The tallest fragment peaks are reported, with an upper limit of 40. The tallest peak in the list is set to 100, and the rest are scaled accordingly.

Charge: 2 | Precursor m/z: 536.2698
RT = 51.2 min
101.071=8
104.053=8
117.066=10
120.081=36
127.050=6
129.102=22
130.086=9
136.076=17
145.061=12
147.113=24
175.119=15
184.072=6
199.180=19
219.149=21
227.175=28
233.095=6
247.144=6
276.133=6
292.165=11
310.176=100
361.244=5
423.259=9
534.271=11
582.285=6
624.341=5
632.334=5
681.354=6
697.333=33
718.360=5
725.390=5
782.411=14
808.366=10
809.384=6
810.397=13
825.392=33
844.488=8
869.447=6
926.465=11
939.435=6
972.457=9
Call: VFQYMVER - 0.99
Modifications: none; Calculated mass: 1070.5219 Da; Error: +2.9 ppm; Explained intensity: 36%; Backbone bonds with an ion: 5 of 7; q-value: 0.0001; Protein match: lipopolysaccharide heptosyltransferase II (VC_0236, Q9KVB0); Position in protein: 127-134; Taxon: Vibrio cholerae; Precursor neutral mass: 1070.525 Da; Order not shown by the fragments: M5-E7
What each peak is:
101.07  Q immonium
104.05  M immonium
120.08  F immonium
136.08  Y immonium
175.12  y1
219.15  a2
247.14  b2
534.27  y4
697.33  y5
808.37  y6-NH3
825.39  y6
972.46  y7

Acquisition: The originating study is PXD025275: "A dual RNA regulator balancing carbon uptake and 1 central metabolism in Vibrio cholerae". Taxon: Vibrio cholerae O1 biovar El Tor str. N16961. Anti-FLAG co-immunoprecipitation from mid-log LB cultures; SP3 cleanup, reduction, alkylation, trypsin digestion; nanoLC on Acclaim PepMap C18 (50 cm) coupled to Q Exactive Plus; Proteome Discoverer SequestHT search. Experimental condition: material: cell lysate immunoprecipitate; genotype: wild type with SPA-tagged vcdP over-expression plasmid; treatment: anti-FLAG pull-down; medium: LB; time: mid-log phase. Protein digestion was performed with trypsin. Instrument used: Q Exactive Plus. Fragmentation used: HCD.